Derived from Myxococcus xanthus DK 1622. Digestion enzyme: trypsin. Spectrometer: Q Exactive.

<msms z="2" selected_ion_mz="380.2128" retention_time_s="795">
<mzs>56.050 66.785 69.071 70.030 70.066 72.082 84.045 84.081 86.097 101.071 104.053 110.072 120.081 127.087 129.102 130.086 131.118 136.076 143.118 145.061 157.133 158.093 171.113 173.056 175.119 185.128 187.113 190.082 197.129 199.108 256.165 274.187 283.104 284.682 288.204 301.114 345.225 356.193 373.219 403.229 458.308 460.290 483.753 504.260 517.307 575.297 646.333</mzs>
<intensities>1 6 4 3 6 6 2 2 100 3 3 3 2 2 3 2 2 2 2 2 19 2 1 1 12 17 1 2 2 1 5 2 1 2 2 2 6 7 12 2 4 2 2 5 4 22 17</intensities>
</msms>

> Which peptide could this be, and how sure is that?
IAAMPTR
P(correct): 99%

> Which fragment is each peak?
- immonium P, 70.066
- immonium L/I, 86.097
- immonium M, 104.053
- a2, 157.133
- y1-NH3, 158.093
- internal PT-CO, 171.113
- y1, 175.119
- b2, 185.128
- internal PT, 199.108
- b3, 256.165
- y3-NH3, 356.193
- y3, 373.219
- y4, 504.260
- y5, 575.297
- y6, 646.333

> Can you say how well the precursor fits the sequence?
Error +0.2 ppm vs. calculated m/z 380.2127.

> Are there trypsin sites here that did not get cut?
Missed sites: 0.